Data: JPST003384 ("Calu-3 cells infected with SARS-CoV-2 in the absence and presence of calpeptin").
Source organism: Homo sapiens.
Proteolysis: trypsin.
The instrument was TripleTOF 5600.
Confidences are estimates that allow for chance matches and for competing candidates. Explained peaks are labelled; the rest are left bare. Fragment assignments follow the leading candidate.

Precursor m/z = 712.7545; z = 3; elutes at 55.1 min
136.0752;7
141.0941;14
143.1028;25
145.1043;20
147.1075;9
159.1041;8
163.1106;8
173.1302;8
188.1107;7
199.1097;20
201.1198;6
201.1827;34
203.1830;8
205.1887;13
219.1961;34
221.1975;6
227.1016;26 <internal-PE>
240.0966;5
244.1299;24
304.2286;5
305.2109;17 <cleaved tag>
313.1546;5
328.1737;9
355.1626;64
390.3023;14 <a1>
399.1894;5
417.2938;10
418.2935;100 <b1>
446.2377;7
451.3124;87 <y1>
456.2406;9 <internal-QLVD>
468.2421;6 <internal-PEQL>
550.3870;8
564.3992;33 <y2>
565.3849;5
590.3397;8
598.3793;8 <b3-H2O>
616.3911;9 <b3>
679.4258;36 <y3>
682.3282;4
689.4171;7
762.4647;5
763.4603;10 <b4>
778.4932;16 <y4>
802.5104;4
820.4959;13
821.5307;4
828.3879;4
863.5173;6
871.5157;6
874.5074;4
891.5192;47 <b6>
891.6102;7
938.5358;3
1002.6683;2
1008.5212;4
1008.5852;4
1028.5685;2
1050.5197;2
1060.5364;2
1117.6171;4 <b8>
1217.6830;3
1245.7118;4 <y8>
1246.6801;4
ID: (itraq8)-LPTFGAPEQLVDLK(itraq8) (99%)
Modified residues: an iTRAQ 8-plex tag on the N-terminus and an iTRAQ 8-plex tag on K14
Formula: C85[13C]14H162N22[15N]2O27
Calculated mass: 2135.2452 Da
Cleavages seen: 9 of 13
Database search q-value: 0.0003
Source protein: E3 ubiquitin/ISG15 ligase TRIM25 (TRIM25, Q14258)
Residues: 403-416
Order taken from the database: P2-T3, G5-A6, P7-E8, Q9-L10